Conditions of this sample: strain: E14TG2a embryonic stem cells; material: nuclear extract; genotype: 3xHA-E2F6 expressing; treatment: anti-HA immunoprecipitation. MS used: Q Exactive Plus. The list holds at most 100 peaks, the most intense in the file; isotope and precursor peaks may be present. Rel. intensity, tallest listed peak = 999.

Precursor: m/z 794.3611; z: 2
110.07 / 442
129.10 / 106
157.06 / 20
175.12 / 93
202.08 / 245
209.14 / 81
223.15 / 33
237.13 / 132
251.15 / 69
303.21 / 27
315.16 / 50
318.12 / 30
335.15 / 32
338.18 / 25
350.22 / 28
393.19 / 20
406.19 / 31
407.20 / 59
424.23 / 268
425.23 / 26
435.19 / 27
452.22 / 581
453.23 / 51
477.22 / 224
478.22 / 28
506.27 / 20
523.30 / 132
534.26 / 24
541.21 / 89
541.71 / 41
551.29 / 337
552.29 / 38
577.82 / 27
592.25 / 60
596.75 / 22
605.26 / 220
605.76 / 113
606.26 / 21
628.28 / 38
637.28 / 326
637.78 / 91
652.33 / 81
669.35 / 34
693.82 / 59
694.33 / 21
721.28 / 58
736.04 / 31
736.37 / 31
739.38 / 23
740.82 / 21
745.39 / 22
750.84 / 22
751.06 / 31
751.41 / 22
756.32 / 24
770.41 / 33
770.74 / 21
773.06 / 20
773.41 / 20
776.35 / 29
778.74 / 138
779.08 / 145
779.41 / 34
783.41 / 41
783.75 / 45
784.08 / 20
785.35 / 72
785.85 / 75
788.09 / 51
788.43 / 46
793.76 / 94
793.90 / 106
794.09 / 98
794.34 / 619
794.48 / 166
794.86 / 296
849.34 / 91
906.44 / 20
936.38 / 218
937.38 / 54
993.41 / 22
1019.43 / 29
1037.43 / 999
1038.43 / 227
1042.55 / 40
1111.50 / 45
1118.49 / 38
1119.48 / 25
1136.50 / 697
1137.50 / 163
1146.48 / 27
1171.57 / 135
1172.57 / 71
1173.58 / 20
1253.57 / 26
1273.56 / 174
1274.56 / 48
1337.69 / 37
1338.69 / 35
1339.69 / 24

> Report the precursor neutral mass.
Mass (neutral) 1586.708 Da, computed as (m/z − 1.00728) × 2.

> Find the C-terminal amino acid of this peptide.
R, arginine.

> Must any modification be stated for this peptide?
Yes. To be listed: carbamidomethylation on C13.

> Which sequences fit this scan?
SNLHVTSQEDAAC(+57.02)R (high, 99%)

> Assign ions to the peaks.
110.07 (immonium H), 175.12 (y1), 202.08 (b2), 209.14 (int(HV-28)), 223.15 (int(LH-28)), 237.13 (int(HV)), 251.15 (int(LH)), 315.16 (b3), 318.12 (y2-17), 335.15 (y2), 338.18 (int(HVT)), 350.22 (int(LHV)), 406.19 (y3), 424.23 (a4), 425.23 (a4 isotope), 435.19 (b4-17), 452.22 (b4), 453.23 (b4 isotope), 477.22 (y4), 478.22 (y4 isotope), 523.30 (a5), 534.26 (b5-17), 551.29 (b5), 552.29 (b5 isotope), 592.25 (y5), 628.28 (y11-18^2+), 637.28 (y11^2+), 637.78 (y11^2+ isotope), 652.33 (b6), 693.82 (y12^2+), 694.33 (y12^2+ isotope), 750.84 (y13^2+), 785.35 (precursor-18^2+), 785.85 (precursor-18^2+ isotope), 849.34 (y7), 936.38 (y8), 937.38 (y8 isotope), 1037.43 (y9), 1038.43 (y9 isotope), 1111.50 (b10), 1118.49 (y10-18), 1119.48 (y10-18 isotope), 1136.50 (y10), 1137.50 (y10 isotope), 1253.57 (b12), 1273.56 (y11), 1274.56 (y11 isotope)

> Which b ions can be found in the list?
b2, b3, b4, b5, b6, b10 and b12.